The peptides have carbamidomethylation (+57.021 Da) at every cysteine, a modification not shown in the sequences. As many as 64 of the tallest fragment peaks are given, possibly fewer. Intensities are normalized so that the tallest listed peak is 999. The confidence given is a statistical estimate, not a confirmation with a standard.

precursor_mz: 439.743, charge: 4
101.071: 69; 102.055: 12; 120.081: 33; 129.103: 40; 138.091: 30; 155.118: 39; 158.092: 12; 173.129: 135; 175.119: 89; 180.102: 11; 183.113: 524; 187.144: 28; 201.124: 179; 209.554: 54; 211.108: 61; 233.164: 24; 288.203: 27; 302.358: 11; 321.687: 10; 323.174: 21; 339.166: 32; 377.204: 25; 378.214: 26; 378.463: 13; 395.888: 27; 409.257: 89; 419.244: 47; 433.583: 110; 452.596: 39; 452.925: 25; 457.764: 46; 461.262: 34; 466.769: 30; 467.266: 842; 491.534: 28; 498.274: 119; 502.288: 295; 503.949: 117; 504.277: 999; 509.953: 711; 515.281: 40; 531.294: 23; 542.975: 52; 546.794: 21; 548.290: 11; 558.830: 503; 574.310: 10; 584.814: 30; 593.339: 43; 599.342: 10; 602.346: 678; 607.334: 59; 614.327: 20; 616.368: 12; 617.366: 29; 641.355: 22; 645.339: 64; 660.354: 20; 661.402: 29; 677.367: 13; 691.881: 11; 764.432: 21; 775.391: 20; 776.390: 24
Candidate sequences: {"EVQTLRDRLPEMLR": 0.99}
Elemental formula: C74H130N24O23S | Theoretical neutral mass: 1754.9461 Da | Intensity explained: 37% | Cleavages seen: 12 of 13 | Source protein: Serine/threonine-protein kinase MRCK gamma (CDC42BPG, Q6DT37) | Position in protein: 452-465 | Order not shown by the fragments: R8-L9
Peak identities:
- immonium Q, 101.071
- a1, 102.055
- y1-NH3, 158.092
- y1, 175.119
- a2, 201.124
- b2-H2O, 211.108
- y2, 288.203
- y5++, 323.174
- b3-H2O, 339.166
- y9+++, 395.888
- y3, 419.244
- y10+++, 433.583
- y7++, 457.764
- y11+++, 467.266
- y12+++, 509.953
- y8++, 515.281
- y13+++, 542.975
- y4, 548.290
- y9-NH3++, 584.814
- y10-NH3++, 641.355
- y5, 645.339
- b11-H2O++, 660.354
- y11-NH3++, 691.881
- y12++, 764.432

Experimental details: The origin of the sample is Homo sapiens. Experimental condition: material: cultured breast cancer cells. The protease here was trypsin. How were the ions fragmented? By HCD.